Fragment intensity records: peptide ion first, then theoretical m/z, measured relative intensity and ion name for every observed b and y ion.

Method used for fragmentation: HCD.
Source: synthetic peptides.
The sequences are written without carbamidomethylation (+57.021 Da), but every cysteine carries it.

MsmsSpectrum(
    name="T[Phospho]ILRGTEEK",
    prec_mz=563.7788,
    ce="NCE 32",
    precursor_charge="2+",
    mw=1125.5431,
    peakList={
    147.113: (100.0, "y1+"),
    276.155: (93.0, "y2+"),
    405.198: (5.0, "y3+"),
    416.730: (16.0, "y7++"),
    473.272: (56.0, "y8++"),
    563.267: (44.0, "y5+"),
    564.291: (16.0, "b4+"),
    719.368: (19.0, "y6+"),
    832.452: (51.0, "y7+"),
    945.536: (20.0, "y8+")
}
)

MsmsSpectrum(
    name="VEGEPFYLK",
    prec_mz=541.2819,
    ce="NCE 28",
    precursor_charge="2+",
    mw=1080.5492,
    peakList={
    147.113: (6.0, "y1+"),
    229.118: (47.0, "b2+"),
    260.197: (5.0, "y2+"),
    286.140: (8.0, "b3+"),
    334.194: (5.0, "y5++"),
    415.182: (4.0, "b4+"),
    423.260: (8.0, "y3+"),
    570.329: (3.0, "y4+"),
    667.381: (51.0, "y5+"),
    796.424: (3.0, "y6+"),
    853.445: (100.0, "y7+"),
    982.488: (38.0, "y8+")
}
)

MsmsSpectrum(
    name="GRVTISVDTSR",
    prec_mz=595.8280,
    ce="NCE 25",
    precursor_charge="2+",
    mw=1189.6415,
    peakList={
    175.119: (14.0, "y1+"),
    214.130: (10.0, "b2+"),
    363.199: (87.0, "y3+"),
    664.326: (13.0, "y6+"),
    713.430: (8.0, "b7+"),
    777.410: (5.0, "y7+"),
    828.457: (100.0, "b8+"),
    878.458: (10.0, "y8+"),
    929.505: (5.0, "b9+"),
    977.526: (18.0, "y9+"),
    1016.537: (10.0, "b10+")
}
)

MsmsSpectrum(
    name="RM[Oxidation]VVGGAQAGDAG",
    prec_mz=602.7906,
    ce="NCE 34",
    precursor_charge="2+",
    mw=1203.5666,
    peakList={
    147.076: (43.0, "y2+"),
    262.103: (9.0, "y3+"),
    304.144: (5.0, "b2+"),
    308.665: (21.0, "b6++"),
    319.125: (6.0, "y4+"),
    344.184: (89.0, "b7++"),
    390.162: (12.0, "y5+"),
    403.212: (17.0, "b3+"),
    408.213: (53.0, "b8++"),
    443.732: (42.0, "b9++"),
    472.243: (5.0, "b10++"),
    502.281: (62.0, "b4+"),
    518.221: (2.0, "y6+"),
    529.756: (5.0, "b11++"),
    559.302: (21.0, "b5+"),
    616.324: (77.0, "b6+"),
    687.361: (100.0, "b7+"),
    703.301: (2.0, "y9+"),
    815.419: (83.0, "b8+"),
    886.456: (23.0, "b9+"),
    943.478: (9.0, "b10+"),
    1058.505: (18.0, "b11+")
}
)

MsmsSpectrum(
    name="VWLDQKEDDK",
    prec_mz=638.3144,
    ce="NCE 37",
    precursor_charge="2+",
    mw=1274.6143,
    peakList={
    147.113: (28.0, "y1+"),
    262.140: (60.0, "y2+"),
    286.155: (100.0, "b2+"),
    377.167: (22.0, "y3+"),
    381.685: (2.0, "y6++"),
    439.199: (5.0, "y7++"),
    450.235: (2.0, "b7++"),
    495.741: (9.0, "y8++"),
    506.209: (40.0, "y4+"),
    588.780: (12.0, "y9++"),
    634.304: (35.0, "y5+"),
    762.363: (33.0, "y6+"),
    877.390: (84.0, "y7+"),
    990.474: (99.0, "y8+"),
    1176.553: (11.0, "y9+")
}
)

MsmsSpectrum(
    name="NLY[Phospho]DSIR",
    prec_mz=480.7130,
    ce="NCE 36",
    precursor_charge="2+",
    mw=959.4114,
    peakList={
    175.119: (75.0, "y1+"),
    228.134: (16.0, "b2+"),
    288.203: (18.0, "y2+"),
    375.235: (68.0, "y3+"),
    423.691: (9.0, "y6++"),
    490.262: (78.0, "y4+"),
    733.292: (100.0, "y5+"),
    846.376: (13.0, "y6+")
}
)

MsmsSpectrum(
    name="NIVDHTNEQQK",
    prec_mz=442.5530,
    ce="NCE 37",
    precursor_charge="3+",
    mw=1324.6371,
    peakList={
    138.089: (14.0, "y2++"),
    147.113: (85.0, "y1+"),
    228.134: (17.0, "b2+"),
    275.171: (43.0, "y2+"),
    403.230: (24.0, "y3+"),
    442.715: (69.0, "y7++"),
    500.228: (44.0, "y8++"),
    532.273: (23.0, "y4+"),
    549.762: (33.0, "y9++"),
    646.315: (49.0, "y5+"),
    747.363: (100.0, "y6+"),
    884.422: (19.0, "y7+"),
    999.449: (10.0, "y8+")
}
)

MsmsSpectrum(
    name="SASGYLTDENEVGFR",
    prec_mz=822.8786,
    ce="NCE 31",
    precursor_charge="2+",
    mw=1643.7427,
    peakList={
    159.076: (14.0, "b2+"),
    175.119: (11.0, "y1+"),
    246.108: (7.0, "b3+"),
    303.130: (7.0, "b4+"),
    379.209: (17.0, "y3+"),
    466.193: (12.0, "b5+"),
    478.277: (9.0, "y4+"),
    607.320: (8.0, "y5+"),
    721.363: (15.0, "y6+"),
    850.405: (20.0, "y7+"),
    965.432: (45.0, "y8+"),
    1066.480: (100.0, "y9+"),
    1179.564: (69.0, "y10+"),
    1342.627: (10.0, "y11+"),
    1399.649: (8.0, "y12+")
}
)

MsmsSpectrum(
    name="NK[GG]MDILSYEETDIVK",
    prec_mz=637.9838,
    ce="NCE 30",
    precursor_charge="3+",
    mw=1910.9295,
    peakList={
    147.113: (27.0, "y1+"),
    246.181: (14.0, "y2+"),
    357.188: (15.0, "b2+"),
    358.673: (5.0, "b5++"),
    359.265: (11.0, "y3+"),
    458.731: (5.0, "b7++"),
    474.292: (10.0, "y4+"),
    488.229: (7.0, "b3+"),
    498.748: (14.0, "y8++"),
    575.340: (33.0, "y5+"),
    603.255: (20.0, "b4+"),
    669.306: (5.0, "b10++"),
    704.383: (80.0, "y6+"),
    716.340: (87.0, "b5+"),
    829.424: (36.0, "b6+"),
    833.425: (100.0, "y7+"),
    899.451: (7.0, "y14++"),
    916.456: (26.0, "b7+"),
    996.488: (48.0, "y8+"),
    1083.520: (72.0, "y9+")
}
)

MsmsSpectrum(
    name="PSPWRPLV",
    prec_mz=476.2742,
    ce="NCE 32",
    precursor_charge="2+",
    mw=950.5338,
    peakList={
    118.086: (4.0, "y1+"),
    185.092: (27.0, "b2+"),
    328.223: (4.0, "y3+"),
    384.232: (70.0, "y6++"),
    427.748: (3.0, "y7++"),
    484.324: (13.0, "y4+"),
    670.404: (36.0, "y5+"),
    767.456: (100.0, "y6+"),
    834.462: (2.0, "b7+"),
    854.488: (41.0, "y7+")
}
)